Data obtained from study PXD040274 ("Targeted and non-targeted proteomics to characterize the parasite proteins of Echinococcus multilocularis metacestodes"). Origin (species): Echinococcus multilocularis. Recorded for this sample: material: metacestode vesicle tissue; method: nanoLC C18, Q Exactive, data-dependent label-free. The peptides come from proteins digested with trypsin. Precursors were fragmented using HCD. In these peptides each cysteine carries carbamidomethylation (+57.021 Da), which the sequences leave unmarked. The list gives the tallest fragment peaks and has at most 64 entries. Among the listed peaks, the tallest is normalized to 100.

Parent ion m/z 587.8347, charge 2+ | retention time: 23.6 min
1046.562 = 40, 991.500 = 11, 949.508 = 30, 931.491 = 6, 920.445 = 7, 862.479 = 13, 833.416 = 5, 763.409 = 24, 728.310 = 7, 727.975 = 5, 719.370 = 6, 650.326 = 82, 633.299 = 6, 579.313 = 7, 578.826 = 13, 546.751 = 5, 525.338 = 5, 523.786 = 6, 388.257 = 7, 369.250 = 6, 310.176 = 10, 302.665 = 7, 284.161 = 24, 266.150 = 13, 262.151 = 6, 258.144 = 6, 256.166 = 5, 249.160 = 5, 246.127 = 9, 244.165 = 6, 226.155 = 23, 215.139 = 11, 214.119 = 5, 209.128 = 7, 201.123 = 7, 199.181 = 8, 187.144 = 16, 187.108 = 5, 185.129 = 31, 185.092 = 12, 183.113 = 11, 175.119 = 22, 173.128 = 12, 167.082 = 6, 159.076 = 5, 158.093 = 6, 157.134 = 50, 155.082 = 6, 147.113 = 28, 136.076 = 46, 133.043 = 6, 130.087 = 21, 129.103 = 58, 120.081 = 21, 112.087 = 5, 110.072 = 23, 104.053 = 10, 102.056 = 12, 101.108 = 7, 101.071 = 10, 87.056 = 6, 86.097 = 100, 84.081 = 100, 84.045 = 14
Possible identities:
1. KPSVLPGFSSR	0.99
Error: +3.6 ppm; Bond coverage: 7 of 10; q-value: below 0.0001; From protein: SPRY domain containing protein (A0A068Y2B6); Taxon: Echinococcus multilocularis; Measured neutral mass: 1173.655 Da; Order not fixed by the main ion series: P6-S9
Peaks accounted for: 84.081 = imm(K-NH3); 86.097 = imm(L/I); 101.108 = a1; 112.087 = imm(R-NH3); 120.081 = imm(F); 158.093 = y1-NH3; 175.119 = y1; 209.128 = b2-NH3; 226.155 = b2; 262.151 = y2; 266.150 = internal-PSV-H2O; 284.161 = internal-PSV; 523.786 = y10^2; 525.338 = b5; 578.826 = prec-H2O^2; 579.313 = prec-NH3^2; 633.299 = y6-NH3; 650.326 = y6; 763.409 = y7; 862.479 = y8; 931.491 = y9-H2O; 949.508 = y9; 1046.562 = y10
Probably mixed in: ALASNMAELQK (2+, m/z 588.31): 147.113 = y1; 185.129 = b2; 256.166 = b3; 388.257 = y3; 833.416 = y7; 920.445 = y8